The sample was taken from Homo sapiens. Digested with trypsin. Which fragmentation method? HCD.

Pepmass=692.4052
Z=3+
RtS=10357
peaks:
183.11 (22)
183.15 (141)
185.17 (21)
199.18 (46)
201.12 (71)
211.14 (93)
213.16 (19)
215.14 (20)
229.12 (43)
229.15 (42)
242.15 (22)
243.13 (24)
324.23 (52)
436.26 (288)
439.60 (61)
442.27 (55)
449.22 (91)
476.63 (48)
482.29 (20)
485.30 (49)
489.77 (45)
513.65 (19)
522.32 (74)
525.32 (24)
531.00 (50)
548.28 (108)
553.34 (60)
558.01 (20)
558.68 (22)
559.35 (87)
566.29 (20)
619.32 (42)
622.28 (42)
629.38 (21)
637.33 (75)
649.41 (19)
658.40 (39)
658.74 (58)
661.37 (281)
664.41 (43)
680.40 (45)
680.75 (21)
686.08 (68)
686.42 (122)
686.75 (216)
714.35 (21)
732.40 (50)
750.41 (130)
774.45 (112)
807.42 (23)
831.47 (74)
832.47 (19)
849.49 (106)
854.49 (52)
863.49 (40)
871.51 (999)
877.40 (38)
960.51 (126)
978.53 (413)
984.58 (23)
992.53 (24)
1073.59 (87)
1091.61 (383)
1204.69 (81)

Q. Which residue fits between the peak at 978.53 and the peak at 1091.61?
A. The gap comes to 113.08. The residue that fits is leucine or isoleucine (L/I), residue mass 113.08.

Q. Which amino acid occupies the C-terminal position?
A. Lysine, symbol K.

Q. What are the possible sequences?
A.
- EVLASHLVQ[+0.9840]LIPILVNGMK (prob. 99%)

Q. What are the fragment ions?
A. [(449.22, "y4"), (548.28, "y5"), (661.37, "y6"), (774.45, "y7"), (871.51, "y8"), (436.26, "y8++"), (984.58, "y9"), (229.12, "b2"), (637.33, "b6"), (750.41, "b7"), (849.49, "b8"), (978.53, "b9"), (489.77, "b9++"), (1091.61, "b10"), (1204.69, "b11"), (854.49, "y8-NH3"), (619.32, "b6-H2O"), (732.40, "b7-H2O"), (831.47, "b8-H2O"), (960.51, "b9-H2O"), (1073.59, "b10-H2O"), (201.12, "a2"), (183.15, "internal IP-CO"), (185.17, "internal VL-CO"), (211.14, "internal IP"), (213.16, "internal VL"), (215.14, "internal Q[+0.9840]L-CO"), (243.13, "internal Q[+0.9840]L"), (324.23, "internal LIP")]

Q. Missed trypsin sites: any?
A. No missed cleavages.

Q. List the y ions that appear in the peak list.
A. y4, y5, y6, y7, y8 and y9.

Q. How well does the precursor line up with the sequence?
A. A theoretical m/z of 692.4026 puts the error at +3.7 ppm.